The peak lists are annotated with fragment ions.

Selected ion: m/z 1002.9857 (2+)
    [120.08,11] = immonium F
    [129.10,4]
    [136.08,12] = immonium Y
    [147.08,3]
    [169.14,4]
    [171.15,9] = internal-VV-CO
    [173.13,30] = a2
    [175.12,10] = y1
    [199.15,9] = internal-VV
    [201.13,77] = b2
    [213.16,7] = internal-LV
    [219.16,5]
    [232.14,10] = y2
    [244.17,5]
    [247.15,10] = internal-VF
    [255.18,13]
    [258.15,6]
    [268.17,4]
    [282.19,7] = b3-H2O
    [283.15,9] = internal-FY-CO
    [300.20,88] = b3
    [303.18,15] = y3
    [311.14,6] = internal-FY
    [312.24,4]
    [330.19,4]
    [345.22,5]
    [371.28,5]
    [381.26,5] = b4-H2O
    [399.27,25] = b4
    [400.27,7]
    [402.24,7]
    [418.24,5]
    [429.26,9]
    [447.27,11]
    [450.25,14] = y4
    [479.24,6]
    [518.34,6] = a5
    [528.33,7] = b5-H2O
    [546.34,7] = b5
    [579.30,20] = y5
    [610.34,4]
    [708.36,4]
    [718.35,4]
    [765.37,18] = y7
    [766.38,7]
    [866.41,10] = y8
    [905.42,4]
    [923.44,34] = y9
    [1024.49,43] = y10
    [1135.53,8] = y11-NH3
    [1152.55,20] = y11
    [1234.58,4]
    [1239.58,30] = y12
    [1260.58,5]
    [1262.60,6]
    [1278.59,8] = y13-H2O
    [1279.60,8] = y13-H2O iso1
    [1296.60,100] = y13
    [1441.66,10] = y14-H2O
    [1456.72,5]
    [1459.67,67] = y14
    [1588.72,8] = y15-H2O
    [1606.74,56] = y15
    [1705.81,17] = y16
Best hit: SLVVFYGSQTGTGEEFAGR, confident, 99%
Modifications: none; Formula: C89H133N23O30; Mass error: -1.0 ppm; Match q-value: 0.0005; Measured neutral mass: 2003.957 Da; Residues whose order the peaks leave open: S1-L2, G13-E14

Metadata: This sample is of Drosophila melanogaster origin. Conditions of this sample: strain: Schneider 2 (S2) cells; material: cultured cells; medium: Sf-900II serum-free medium. Proteins were digested with trypsin.